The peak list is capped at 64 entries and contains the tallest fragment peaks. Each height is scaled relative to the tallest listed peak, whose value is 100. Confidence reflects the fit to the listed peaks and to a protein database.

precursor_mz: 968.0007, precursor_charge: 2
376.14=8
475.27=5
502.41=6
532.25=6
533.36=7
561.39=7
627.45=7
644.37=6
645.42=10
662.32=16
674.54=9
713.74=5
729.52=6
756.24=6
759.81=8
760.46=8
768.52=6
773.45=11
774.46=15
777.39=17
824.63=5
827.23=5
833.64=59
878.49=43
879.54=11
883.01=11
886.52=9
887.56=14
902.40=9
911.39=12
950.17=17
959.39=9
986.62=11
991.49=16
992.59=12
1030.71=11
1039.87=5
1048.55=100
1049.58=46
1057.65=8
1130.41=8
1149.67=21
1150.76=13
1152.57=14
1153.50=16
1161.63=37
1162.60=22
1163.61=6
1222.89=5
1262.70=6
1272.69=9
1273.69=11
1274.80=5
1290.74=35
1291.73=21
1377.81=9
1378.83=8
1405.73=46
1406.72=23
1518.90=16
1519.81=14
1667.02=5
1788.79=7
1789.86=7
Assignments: 533.36: y4; 662.32: y5 +E; 777.39: y6 +D; 878.49: y7 +T; 991.49: y8 +L; 1048.55: y9 +G; 1161.63: y10 +L; 1290.74: y11 +E; 1405.73: y12 +D; 1518.90: y13 +L; 759.81: y13(2+); 833.64: y14(2+) +F; 883.01: y15(2+) +V; 911.39: y16(2+) +G; 645.42: b6; 774.46: b7 +E; 887.56: b8 +L; 1057.65: b10 +GL; 1273.69: b12 +TD; 644.37: y5-H2O; 1272.69: y11-H2O; 824.63: y14-H2O(2+); 627.45: b6-H2O; 502.41: a5; 879.54: y7 iso1; 992.59: y8 iso1; 1049.58: y9 iso1; 1162.60: y10 iso1; 1274.80: b12 iso1; 1291.73: y11 iso1; 1406.72: y12 iso1; 1519.81: y13 iso1
Best hit: LGVFLDELGLTDEEKEK (99%)
PTMs: none
Molecular formula: C86H139N19O31
Mass error: -0.8 ppm
Share of listed intensity explained: 71%
Taxon: Staphylococcus aureus

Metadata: Taxon: Staphylococcus aureus subsp. aureus str. Newman. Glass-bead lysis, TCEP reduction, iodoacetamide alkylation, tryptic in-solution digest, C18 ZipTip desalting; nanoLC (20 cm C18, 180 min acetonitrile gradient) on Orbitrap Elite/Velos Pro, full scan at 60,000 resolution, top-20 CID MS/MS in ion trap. Conditions of this sample: strain: Newman; material: cells; medium: chemically defined medium without methionine; treatment: methionine addition after methionine deprivation; dose: 10 mM methionine. Protease: trypsin. Expect fragment mass errors of up to 0.5 m/z.